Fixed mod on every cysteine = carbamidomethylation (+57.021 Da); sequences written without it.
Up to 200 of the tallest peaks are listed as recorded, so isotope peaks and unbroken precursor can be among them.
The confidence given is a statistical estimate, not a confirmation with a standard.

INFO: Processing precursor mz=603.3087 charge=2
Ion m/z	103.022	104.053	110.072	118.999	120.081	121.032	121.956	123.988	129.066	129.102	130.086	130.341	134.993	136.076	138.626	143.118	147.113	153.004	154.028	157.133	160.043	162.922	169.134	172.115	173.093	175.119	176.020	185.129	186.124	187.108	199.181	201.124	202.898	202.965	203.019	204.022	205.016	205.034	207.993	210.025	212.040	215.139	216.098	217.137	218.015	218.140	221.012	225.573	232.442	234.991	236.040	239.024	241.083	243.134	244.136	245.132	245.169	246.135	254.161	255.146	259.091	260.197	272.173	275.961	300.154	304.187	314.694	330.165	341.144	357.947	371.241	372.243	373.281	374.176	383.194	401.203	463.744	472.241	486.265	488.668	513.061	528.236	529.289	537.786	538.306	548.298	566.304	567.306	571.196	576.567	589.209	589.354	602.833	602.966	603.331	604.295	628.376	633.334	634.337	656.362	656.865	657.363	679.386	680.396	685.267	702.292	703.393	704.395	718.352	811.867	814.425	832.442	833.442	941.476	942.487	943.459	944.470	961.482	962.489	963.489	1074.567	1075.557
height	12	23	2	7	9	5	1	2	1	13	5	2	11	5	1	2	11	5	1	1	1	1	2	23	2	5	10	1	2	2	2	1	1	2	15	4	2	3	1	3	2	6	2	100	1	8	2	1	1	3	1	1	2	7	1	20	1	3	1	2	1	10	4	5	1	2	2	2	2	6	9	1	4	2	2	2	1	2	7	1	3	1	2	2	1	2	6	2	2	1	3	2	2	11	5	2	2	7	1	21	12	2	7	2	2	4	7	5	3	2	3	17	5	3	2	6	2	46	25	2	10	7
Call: MLEENTN(deam)ILK - 95%; alternatively MLEEN(deam)TNILK - 5%
Chemical formula: C51H88N12O19S | Explained intensity: 51% | Organism: Homo sapiens | Neutral mass: 1204.603 Da
Annotated peaks (best match):
  147.113 y1
  260.197 y2
  373.281 y3
  589.354 y5
  703.393 y6
  832.442 y7
  961.482 y8
  1074.567 y9
  537.786 y9 2+
  245.132 b2
  374.176 b3
  129.102 y1-H2O
  130.086 y1-NH3
  814.425 y7-H2O
  472.241 y8-H2O 2+
  217.137 a2
  215.139 int. LE-CO
  216.098 int. NT
  241.083 int. EE-H2O
  243.134 int. LE
  259.091 int. EE
  330.165 int. TN(deam)I
  104.053 imm. M
  218.140 a2 13C
  244.136 int. LE 13C
  246.135 b2 13C
  704.395 y6 13C
  833.442 y7 13C
  962.489 y8 13C
  963.489 y8 13C2

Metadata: Species of origin: Homo sapiens. Sample conditions: strain: HUVEC; material: endothelial cell lysate immunoprecipitate; genotype: p130Cas 15F mutant overexpression; treatment: VEGF; time: 30 min; extract: p130Cas IP; method: nanoLC-MS/MS Q Exactive, label-free DDA. Digestion enzyme: trypsin. The technique used to fragment the peptides was HCD.